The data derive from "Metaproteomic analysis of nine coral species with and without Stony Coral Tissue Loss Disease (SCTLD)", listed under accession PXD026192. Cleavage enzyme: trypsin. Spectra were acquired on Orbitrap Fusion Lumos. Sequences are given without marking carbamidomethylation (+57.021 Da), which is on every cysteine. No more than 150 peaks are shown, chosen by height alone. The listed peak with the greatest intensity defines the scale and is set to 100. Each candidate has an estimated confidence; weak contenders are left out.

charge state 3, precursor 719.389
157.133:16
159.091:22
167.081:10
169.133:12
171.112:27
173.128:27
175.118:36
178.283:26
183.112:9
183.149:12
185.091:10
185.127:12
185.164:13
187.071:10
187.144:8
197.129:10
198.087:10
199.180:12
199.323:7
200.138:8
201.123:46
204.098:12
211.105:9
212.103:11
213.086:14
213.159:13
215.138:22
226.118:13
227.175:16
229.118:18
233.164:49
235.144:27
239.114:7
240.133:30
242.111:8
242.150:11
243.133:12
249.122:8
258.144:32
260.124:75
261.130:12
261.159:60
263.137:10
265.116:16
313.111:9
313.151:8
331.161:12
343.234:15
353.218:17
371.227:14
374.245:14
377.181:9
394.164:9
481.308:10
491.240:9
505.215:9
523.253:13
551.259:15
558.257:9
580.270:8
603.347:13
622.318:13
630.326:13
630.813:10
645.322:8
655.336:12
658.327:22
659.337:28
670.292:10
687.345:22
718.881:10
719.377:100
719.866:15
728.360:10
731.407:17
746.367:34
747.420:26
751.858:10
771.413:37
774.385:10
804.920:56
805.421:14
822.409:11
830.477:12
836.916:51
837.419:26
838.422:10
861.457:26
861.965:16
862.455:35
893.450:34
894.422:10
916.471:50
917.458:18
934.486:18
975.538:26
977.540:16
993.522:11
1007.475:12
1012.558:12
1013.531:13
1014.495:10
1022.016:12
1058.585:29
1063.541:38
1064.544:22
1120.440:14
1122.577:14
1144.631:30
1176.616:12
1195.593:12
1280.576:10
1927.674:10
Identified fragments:
  175.118 y1
  747.420 y7
  862.455 y8
  975.538 y9
  1122.577 y10
  630.326 y11++
  687.345 y13++
  751.858 y14++
  836.916 y16++
  893.450 y17++
  993.522 y19++
  1022.016 y20++
  171.112 b2
  258.144 b3
  371.227 b4
  1058.585 y10-CH4SO
  719.866 y14-CH4SO++
  804.920 y16-CH4SO++
  861.457 y17-CH4SO++
  1013.531 y20-NH3++
  240.133 b3-H2O
  353.218 b4-H2O
  343.234 a4
  719.377 parent+++
  805.421 y16-CH4SO++ isotope
  837.419 y16++ isotope
  861.965 y17-CH4SO++ isotope
ID: IGSLIGLEGGHM(+15.99)IDSSLATLR
How sure: probable
Mods: oxidation on M12
Calculated mass: 2155.1307 Da
Matched intensity: 34%
Bonds covered: 13 of 20
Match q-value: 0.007
Order not fixed by the main ion series: G6-L7, S15-L20